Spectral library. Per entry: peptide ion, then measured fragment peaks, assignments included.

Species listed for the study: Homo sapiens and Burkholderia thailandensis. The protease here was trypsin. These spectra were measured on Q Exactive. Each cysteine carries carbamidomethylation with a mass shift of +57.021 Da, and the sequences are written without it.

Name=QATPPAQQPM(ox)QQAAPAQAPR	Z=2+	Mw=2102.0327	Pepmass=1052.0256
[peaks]
1771.582 ; intensité 3
1447.651 ; intensité 3 [b14-NH3]
1409.678 ; intensité 4 [y13]
1392.669 ; intensité 3 [y13-NH3]
1328.663 ; intensité 3
1282.624 ; intensité 8
1281.642 ; intensité 21 [y12]
1218.637 ; intensité 8
1217.653 ; intensité 12
1043.013 ; intensité 14 [precursor-H2O++]
1011.525 ; intensité 8
1011.029 ; intensité 6
952.469 ; intensité 9 [y18++]
920.470 ; intensité 3
902.279 ; intensité 5
901.954 ; intensité 100 [y17++]
893.428 ; intensité 4 [y17-NH3++]
869.952 ; intensité 42 [y17-CH4SO++]
861.434 ; intensité 4
853.429 ; intensité 3 [y16++]
822.411 ; intensité 4 [b8]
804.400 ; intensité 3 [b8-H2O]
781.426 ; intensité 5 [y8]
710.393 ; intensité 9 [y7]
700.044 ; intensité 3
639.358 ; intensité 26 [y6]
539.453 ; intensité 3
522.267 ; intensité 16 [internal PPAQQ]
514.269 ; intensité 3
415.555 ; intensité 3
404.170 ; intensité 3
394.209 ; intensité 7 [internal PPAQ]
354.180 ; intensité 2 [internal QQP]
343.209 ; intensité 6 [y3]
301.153 ; intensité 3 [b3]
276.485 ; intensité 3
272.172 ; intensité 9 [y2]
266.150 ; intensité 3 [internal PPA]
238.675 ; intensité 2
186.171 ; intensité 3
184.115 ; intensité 3
176.309 ; intensité 3
113.740 ; intensité 2
Assignment confidence: high